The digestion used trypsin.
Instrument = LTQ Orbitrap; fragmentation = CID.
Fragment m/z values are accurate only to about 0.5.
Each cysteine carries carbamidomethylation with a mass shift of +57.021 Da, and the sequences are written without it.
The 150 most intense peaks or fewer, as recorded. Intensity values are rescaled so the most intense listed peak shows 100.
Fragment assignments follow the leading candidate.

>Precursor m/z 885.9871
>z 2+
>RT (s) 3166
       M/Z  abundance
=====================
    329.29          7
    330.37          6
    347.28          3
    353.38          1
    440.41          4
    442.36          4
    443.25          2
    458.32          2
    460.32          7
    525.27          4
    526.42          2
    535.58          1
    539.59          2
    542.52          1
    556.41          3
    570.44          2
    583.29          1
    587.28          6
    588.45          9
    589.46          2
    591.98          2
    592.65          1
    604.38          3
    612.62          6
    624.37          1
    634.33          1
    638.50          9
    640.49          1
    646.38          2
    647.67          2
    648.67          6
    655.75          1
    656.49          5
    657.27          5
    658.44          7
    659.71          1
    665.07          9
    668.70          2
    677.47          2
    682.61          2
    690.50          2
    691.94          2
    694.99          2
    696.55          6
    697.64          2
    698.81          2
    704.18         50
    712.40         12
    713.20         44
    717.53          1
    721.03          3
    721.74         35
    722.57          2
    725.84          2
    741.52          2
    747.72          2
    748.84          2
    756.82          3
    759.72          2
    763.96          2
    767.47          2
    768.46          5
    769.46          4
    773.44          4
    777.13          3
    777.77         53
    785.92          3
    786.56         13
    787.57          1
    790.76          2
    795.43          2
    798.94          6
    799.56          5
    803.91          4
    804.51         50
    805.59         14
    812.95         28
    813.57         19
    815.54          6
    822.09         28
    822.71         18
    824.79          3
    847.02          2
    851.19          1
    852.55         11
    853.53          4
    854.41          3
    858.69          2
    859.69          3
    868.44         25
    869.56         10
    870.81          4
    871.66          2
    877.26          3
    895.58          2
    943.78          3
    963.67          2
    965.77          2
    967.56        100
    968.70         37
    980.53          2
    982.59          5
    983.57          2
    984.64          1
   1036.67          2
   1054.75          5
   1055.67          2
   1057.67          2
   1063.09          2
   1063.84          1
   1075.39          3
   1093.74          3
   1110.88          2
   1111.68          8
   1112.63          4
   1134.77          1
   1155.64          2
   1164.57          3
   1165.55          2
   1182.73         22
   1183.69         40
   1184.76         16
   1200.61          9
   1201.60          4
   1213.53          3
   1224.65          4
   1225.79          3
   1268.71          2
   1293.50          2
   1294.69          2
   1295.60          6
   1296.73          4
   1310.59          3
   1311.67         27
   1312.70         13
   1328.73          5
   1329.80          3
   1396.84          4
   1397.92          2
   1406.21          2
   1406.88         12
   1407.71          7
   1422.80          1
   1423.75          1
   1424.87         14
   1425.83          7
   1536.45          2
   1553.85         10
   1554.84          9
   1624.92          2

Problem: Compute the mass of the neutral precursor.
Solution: The neutral mass is 1769.960 Da, from (m/z − 1.00728) × 2.

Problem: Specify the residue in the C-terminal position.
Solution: Lysine, symbol K.

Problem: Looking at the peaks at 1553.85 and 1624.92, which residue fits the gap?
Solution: The step is 71.07; alanine (A) has residue mass 71.04 and matches it.

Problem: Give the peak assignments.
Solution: 329.29 -> y_3-H2O, 347.28 -> y_3, 442.36 -> y_4-H2O, 460.32 -> y_4, 570.44 -> y_5-H2O, 588.45 -> y_5, 589.46 -> y_5 isotope, 665.07 -> y_12^2, 696.55 -> b_6, 697.64 -> b_6 isotope, 712.40 -> y_13-H2O^2, 713.20 -> b_13^2, 721.74 -> y_13^2, 777.77 -> b_14^2, 804.51 -> y_7, 805.59 -> y_7 isotope, 812.95 -> b_15^2, 852.55 -> b_8, 853.53 -> b_8 isotope, 967.56 -> b_9, 968.70 -> b_9 isotope, 1057.67 -> y_10-H2O, 1183.69 -> b_11, 1184.76 -> b_11 isotope, 1294.69 -> b_12-NH3, 1311.67 -> b_12, 1312.70 -> b_12 isotope, 1328.73 -> y_12, 1329.80 -> y_12 isotope, 1396.84 -> a_13, 1406.88 -> b_13-H2O, 1424.87 -> b_13, 1425.83 -> b_13 isotope, 1553.85 -> b_14, 1554.84 -> b_14 isotope, 1624.92 -> b_15

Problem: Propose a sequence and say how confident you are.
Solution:
  SLELPRGVDSEKIEAK 0.98

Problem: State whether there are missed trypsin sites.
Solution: Missed cleavage count: 2; located after R6 and K12.

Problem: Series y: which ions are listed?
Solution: y3, y4, y5, y7, y12 and y13.

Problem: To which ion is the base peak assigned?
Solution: That's b_9 at m/z 967.56, in other words the first 9 residues (SLELPRGVD), charge 1+.

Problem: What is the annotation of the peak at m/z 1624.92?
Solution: The ion b_15 accounts for m/z 1624.92: the first 15 residues (SLELPRGVDSEKIEA), charge 1+.